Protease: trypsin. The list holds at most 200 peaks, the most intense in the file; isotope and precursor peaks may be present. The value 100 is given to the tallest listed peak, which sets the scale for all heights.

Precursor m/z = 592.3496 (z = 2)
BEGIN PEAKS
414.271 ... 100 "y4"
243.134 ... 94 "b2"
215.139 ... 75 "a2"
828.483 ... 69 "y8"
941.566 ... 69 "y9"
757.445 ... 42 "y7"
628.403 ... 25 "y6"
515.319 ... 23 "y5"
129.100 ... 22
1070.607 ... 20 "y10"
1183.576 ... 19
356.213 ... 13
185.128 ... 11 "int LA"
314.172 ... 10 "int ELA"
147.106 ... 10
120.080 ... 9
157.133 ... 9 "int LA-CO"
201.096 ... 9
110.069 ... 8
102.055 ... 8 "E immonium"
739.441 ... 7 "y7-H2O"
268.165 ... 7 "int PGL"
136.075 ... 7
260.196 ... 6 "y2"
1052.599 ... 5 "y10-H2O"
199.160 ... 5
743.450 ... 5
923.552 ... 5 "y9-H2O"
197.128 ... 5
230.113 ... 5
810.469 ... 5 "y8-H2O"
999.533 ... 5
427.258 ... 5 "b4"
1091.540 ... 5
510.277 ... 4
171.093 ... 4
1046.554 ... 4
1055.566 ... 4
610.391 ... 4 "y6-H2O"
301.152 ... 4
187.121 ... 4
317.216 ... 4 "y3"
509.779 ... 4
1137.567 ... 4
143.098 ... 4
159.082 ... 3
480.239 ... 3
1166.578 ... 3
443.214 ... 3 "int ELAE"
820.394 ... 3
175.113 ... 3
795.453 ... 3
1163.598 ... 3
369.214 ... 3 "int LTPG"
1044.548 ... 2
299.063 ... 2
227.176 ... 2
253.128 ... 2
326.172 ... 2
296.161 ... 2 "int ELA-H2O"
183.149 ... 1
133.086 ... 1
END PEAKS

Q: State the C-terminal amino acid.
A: The residue is lysine (K).

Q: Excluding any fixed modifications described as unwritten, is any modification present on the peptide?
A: No modification to report.

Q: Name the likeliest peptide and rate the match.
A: {"IELAELTPGLK": 0.99}

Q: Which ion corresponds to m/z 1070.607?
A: You are looking at y10 at m/z 1070.607, which corresponds to the last 10 residues (ELAELTPGLK), charge 1+.

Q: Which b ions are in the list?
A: b2 and b4.